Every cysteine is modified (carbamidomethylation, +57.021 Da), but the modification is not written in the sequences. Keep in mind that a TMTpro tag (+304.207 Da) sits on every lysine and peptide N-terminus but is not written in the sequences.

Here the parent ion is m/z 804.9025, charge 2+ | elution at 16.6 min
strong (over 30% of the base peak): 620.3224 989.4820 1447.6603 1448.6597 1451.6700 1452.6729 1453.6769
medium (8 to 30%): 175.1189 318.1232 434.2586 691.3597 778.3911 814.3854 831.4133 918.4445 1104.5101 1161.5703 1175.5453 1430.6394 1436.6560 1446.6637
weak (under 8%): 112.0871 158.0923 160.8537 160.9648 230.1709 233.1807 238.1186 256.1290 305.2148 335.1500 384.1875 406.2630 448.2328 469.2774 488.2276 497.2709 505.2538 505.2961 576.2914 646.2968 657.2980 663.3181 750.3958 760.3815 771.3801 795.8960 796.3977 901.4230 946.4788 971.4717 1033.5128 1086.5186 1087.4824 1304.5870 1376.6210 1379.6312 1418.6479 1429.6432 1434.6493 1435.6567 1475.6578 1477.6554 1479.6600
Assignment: EADASPASAGICR [firm]
PTMs: only the fixed ones; Theoretical neutral mass: 1607.7898 Da; Matched intensity: 51%; Cleavages seen: 11 of 12; Protein: Nuclear pore complex protein Nup85 (NUP85, Q9BW27); Position in protein: 219-231; Protein's organism: Homo sapiens; Neutral mass: 1607.790 Da
Peak labels:
| m/z | ion |
|---|---|
| 989.4820 | y10 |
| 620.3224 | b3 |
| 778.3911 | b5 |
| 1175.5453 | y12 |
| 831.4133 | y8 |
| 175.1189 | y1 |
| 434.2586 | b1 |
| 318.1232 | y2-NH3 |
| 1104.5101 | y11 |
| 918.4445 | y9 |
| 691.3597 | b4 |
| 814.3854 | y8-NH3 |
| 1161.5703 | b10 |
| 760.3815 | b5-H2O |
| 576.2914 | y5 |
| 946.4788 | b7 |
| 505.2538 | y4 |
| 406.2630 | a1 |
| 796.3977 | precursor-H2O^2 M+1 |
| 971.4717 | y10-H2O |
| 505.2961 | b2 |
| 750.3958 | a5 |
| 663.3181 | y6 |
| 497.2709 | int PASAGI |
| 795.8960 | precursor-H2O^2 |
| 238.1186 | int ASP-H2O |
| 335.1500 | y2 |
| 256.1290 | int ASP |
| 305.2148 | intact tag |
| 1087.4824 | y11-NH3 |
| 384.1875 | int PASAG |
| 112.0871 | imm R-NH3 |
| 158.0923 | y1-NH3 |
| 646.2968 | y6-NH3 |
| 1033.5128 | b8 |
| 488.2276 | y4-NH3 |
| 448.2328 | y3 |
| 901.4230 | y9-NH3 |

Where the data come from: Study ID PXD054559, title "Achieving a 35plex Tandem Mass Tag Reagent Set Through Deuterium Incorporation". The sample was sourced from Homo sapiens. Recorded for this sample: material: cells. Digestion of the proteins employed trypsin. Fragmentation was done with HCD.